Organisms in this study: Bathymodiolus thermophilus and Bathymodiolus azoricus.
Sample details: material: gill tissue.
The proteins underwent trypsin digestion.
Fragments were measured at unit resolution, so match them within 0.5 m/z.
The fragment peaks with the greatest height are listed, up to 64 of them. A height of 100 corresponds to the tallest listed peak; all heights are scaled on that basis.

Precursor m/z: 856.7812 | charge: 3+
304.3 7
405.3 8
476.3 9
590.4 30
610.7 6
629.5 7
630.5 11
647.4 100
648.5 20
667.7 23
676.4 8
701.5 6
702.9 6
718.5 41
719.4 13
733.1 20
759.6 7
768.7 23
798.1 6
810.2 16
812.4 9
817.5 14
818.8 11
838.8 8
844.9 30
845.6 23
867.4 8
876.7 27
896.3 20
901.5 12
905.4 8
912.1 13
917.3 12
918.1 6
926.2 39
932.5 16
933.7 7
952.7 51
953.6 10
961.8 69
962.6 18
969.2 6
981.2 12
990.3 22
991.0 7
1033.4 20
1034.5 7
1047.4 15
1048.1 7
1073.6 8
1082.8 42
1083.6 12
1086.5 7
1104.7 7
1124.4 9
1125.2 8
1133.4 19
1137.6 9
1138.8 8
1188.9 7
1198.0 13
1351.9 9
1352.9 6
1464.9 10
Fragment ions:
304.3 → y2
405.3 → y3
476.3 → y4
590.4 → y5
629.5 → y6-H2O
647.4 → y6
648.5 → y6 isotope
676.4 → b13++
718.5 → y7
719.4 → y7 isotope
733.1 → b14++
759.6 → b15-H2O++
768.7 → b15++
810.2 → b16-H2O++
817.5 → y8
867.4 → b17-H2O++
876.7 → b17++
917.3 → b18-H2O++
926.2 → b18++
932.5 → y9
952.7 → b19-H2O++
961.8 → b19++
969.2 → y19-H2O++
981.2 → b20-H2O++
990.3 → b20++
1033.4 → y10
1034.5 → y10 isotope
1047.4 → b21++
1073.6 → b22-H2O++
1082.8 → b22++
1104.7 → y11
1133.4 → b23++
1137.6 → b11
1138.8 → b11 isotope
1198.0 → b24++
1351.9 → b13
1352.9 → b13 isotope
1464.9 → b14
Putative IDs:
1) AIQTTVHTDAVTIIATDVAGNATER (confident)
Calculated monoisotopic mass: 2567.3191 Da
Error: +1.0 ppm
Measured neutral mass: 2567.322 Da